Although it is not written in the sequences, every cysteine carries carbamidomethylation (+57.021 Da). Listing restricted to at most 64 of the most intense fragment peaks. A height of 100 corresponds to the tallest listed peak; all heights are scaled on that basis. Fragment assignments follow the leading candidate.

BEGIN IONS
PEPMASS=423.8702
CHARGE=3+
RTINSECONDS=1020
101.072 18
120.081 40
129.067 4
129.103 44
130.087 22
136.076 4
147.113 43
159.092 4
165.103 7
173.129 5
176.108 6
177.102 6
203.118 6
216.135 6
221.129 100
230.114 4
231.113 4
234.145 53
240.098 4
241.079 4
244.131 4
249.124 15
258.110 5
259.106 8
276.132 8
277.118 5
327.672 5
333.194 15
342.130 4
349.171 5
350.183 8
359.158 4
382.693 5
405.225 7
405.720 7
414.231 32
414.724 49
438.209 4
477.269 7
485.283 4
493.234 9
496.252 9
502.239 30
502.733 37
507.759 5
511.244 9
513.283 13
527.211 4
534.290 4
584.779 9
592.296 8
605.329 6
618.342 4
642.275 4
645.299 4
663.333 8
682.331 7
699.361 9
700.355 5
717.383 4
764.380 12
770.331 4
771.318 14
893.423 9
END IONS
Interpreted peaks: 147.113 is y1 +K | 234.145 is y2 +S | 349.171 is y3 +D | 477.269 is y4 +K | 592.296 is y5 +D | 663.333 is y6 +A | 764.380 is y7 +T | 382.693 is y7++ | 893.423 is y8 +E | 511.244 is y9++ +Q | 584.779 is y10++ +F | 249.124 is b2 +TF | 129.103 is y1-H2O | 130.087 is y1-NH3 | 216.135 is y2-H2O | 438.209 is y8-H2O++ | 502.239 is y9-H2O++ | 502.733 is y9-NH3++ | 231.113 is b2-H2O | 221.129 is a2 | 230.114 is QE-CO internal | 240.098 is QE-H2O internal | 244.131 is DK internal | 258.110 is QE internal | 359.158 is QET internal | 101.072 is immonium Q | 120.081 is immonium F
Hits:
1. TFQETADKDSK - 0.99
Formula: C53H84N14O22
Calculated monoisotopic mass: 1268.5885 Da
Error: +0.2 ppm
Share of listed intensity explained: 63%
Protein match: Bile acid-CoA:amino acid N-acyltransferase (Baat, Q91X34)
Residues: 298-308
Neutral mass: 1268.589 Da
Order not shown by the fragments: none

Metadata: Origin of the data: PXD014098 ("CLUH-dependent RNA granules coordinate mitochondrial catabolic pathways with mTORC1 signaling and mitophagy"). Species: Mus musculus. Recorded for this sample: material: primary hepatocytes; genotype: liver-specific Cluh knockout. The protease used was trypsin. Tandem mass spectra were obtained on Q Exactive by means of HCD fragmentation.